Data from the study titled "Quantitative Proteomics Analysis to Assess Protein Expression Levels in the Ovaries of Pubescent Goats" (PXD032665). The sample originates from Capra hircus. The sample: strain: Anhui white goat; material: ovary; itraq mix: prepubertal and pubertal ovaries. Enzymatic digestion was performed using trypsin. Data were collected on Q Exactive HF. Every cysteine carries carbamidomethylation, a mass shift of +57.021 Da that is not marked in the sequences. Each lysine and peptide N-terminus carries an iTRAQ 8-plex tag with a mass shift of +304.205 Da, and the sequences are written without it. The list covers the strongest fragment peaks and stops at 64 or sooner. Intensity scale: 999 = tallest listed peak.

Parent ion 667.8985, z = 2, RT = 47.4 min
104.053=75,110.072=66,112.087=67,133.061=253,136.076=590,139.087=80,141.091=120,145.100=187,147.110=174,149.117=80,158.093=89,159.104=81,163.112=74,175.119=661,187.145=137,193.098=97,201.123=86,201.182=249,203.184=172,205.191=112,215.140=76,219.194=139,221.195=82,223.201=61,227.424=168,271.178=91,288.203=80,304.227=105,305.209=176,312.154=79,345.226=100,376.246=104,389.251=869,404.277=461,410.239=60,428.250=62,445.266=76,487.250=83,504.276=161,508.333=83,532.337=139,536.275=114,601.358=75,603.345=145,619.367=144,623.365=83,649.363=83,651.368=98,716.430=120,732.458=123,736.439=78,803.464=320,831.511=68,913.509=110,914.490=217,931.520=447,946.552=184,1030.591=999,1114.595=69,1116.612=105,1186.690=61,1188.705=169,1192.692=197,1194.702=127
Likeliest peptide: VQSLVDTIR
Probability correct: 0.99
Mods: only the fixed ones
Theoretical neutral mass: 1333.7872 Da
Error: -3.6 ppm
Bonds covered: 8 of 8
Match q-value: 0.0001
Measured neutral mass: 1333.782 Da
Order taken from the database: none
Assignments: 112.087 is immonium R-NH3; 158.093 is y1-NH3+; 175.119 is y1+; 187.145 is int(TI-CO); 201.123 is int(SL); 215.140 is int(TI); 271.178 is y2-NH3+; 288.203 is y2+; 389.251 is y3+; 404.277 is b1+; 428.250 is int(QSLV); 487.250 is y4-NH3+; 504.276 is y4+; 532.337 is b2+; 601.358 is b3-H2O+; 603.345 is y5+; 619.367 is b3+; 716.430 is y6+; 732.458 is b4+; 803.464 is y7+; 913.509 is y8-H2O+; 914.490 is y8-NH3+; 931.520 is y8+; 946.552 is b6+